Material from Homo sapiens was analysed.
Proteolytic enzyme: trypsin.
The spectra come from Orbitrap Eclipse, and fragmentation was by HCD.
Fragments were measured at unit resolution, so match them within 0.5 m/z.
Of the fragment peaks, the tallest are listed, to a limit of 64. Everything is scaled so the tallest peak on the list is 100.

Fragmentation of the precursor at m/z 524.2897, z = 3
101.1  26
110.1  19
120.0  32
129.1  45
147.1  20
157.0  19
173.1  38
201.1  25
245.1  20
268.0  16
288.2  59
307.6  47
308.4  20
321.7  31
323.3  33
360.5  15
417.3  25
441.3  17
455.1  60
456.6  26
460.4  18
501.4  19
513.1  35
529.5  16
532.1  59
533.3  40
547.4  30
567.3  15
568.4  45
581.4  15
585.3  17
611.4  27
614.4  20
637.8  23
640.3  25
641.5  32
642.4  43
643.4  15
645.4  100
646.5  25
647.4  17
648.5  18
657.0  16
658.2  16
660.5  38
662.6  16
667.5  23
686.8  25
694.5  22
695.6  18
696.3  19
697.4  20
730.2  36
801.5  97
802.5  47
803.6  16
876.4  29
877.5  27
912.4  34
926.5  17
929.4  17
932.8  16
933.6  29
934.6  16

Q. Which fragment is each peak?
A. 129.1 a1; 288.2 y2; 321.7 b5 2+; 323.3 y5 2+; 417.3 y3; 532.1 y4; 614.4 a5; 642.4 b5 or b11 2+; 645.4 y5; 646.5 y5 isotope; 801.5 y7; 802.5 y7 isotope; 926.5 b8

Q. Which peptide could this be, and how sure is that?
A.
1. RKDEIQGVIDEIR: 0.99

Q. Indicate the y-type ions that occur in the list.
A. y2, y3, y4, y5 and y7.

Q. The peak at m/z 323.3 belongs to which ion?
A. The ion y5 2+ accounts for m/z 323.3: the last 5 residues (IDEIR), charge 2+.